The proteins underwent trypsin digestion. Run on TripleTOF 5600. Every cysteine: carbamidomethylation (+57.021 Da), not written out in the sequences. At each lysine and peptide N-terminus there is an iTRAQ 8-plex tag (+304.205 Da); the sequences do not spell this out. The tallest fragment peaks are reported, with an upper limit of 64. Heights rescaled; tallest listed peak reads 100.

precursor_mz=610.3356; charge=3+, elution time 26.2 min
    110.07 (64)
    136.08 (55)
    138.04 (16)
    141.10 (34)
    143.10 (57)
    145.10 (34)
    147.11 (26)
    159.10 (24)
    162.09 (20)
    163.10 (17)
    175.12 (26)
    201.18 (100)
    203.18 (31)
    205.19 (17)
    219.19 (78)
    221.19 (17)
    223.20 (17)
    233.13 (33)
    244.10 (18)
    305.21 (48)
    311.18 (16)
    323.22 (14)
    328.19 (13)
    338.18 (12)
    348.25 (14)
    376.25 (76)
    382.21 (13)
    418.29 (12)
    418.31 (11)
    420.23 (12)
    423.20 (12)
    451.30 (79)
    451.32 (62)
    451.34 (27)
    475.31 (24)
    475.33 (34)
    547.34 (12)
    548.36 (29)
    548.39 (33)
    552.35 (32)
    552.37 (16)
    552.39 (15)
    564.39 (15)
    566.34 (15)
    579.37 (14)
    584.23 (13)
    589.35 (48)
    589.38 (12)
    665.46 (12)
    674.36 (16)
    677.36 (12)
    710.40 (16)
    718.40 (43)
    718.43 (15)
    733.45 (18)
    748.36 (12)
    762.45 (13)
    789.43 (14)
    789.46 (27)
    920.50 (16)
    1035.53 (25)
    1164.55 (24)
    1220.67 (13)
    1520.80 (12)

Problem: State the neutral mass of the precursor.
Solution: 1827.985 Da; that is (m/z − 1.00728) times 3.

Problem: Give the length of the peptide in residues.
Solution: Number of residues: 11.

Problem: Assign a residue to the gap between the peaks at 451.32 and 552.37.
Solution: The observed gap, 101.05, agrees with the residue mass of threonine (T), 101.05.

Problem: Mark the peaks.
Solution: b1 at 376.25, y1 at 451.32, b3 at 589.35, b4 at 718.40, b2 at 475.33, b8 at 1164.55, y2 at 552.37, b6 at 920.50, b5 at 789.43, y3 at 665.46

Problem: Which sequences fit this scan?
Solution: AVNEAMDELTK
Assignment confidence: 0.99

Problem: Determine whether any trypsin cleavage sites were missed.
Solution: Missed sites: 0.

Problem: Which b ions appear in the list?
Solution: b1, b2, b3, b4, b5, b6 and b8.